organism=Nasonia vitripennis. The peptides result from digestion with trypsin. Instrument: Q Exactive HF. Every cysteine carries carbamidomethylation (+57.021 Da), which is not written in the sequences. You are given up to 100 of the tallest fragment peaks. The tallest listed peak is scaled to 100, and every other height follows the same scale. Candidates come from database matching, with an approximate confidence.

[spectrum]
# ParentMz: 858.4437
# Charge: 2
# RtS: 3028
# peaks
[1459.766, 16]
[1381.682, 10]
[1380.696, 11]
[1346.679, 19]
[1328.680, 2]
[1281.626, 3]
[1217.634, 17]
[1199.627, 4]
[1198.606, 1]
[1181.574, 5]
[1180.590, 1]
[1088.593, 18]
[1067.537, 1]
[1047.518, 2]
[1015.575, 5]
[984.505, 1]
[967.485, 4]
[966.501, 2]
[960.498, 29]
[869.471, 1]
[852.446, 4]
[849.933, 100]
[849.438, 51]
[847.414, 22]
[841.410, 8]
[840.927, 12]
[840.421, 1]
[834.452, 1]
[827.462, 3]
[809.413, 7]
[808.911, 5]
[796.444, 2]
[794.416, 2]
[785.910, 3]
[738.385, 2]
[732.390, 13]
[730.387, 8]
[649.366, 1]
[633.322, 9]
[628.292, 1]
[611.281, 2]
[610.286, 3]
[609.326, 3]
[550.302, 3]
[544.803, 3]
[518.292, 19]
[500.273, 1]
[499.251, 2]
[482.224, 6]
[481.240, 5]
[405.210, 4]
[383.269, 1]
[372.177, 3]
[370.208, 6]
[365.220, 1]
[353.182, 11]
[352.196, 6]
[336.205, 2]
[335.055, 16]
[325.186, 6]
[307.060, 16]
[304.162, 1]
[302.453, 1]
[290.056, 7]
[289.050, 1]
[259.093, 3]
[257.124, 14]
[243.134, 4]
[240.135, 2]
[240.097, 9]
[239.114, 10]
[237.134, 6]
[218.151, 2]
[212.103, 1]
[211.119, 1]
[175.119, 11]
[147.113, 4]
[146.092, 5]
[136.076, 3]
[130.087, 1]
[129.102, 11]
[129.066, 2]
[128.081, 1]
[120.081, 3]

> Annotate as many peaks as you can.
175.119 → y1
304.162 → y2
405.210 → y3
518.292 → y4
633.322 → y5
732.390 → y6
847.414 → y7
960.498 → y8
1088.593 → y9
544.803 → y9(2+)
1217.634 → y10
609.326 → y10(2+)
1346.679 → y11
1459.766 → y12
730.387 → y12(2+)
794.416 → y13(2+)
257.124 → b2
370.208 → b3
499.251 → b4
628.292 → b5
869.471 → b7
984.505 → b8
1198.606 → b10
1199.627 → y10-H2O
1328.680 → y11-H2O
785.910 → y13-NH3(2+)
239.114 → b2-H2O
240.097 → b2-NH3
352.196 → b3-H2O
353.182 → b3-NH3
481.240 → b4-H2O
482.224 → b4-NH3
610.286 → b5-H2O
738.385 → b6-H2O
852.446 → b7-NH3
966.501 → b8-H2O
967.485 → b8-NH3
1180.590 → b10-H2O
1181.574 → b10-NH3
849.438 → precursor-H2O(2+)
849.933 → precursor-NH3(2+)
243.134 → int(IE)
259.093 → int(EE)
372.177 → int(IEE)
500.273 → int(IEEK)

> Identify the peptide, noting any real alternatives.
QQIEEKLDVDLTER 0.99

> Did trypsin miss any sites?
Missed after K6; count 1.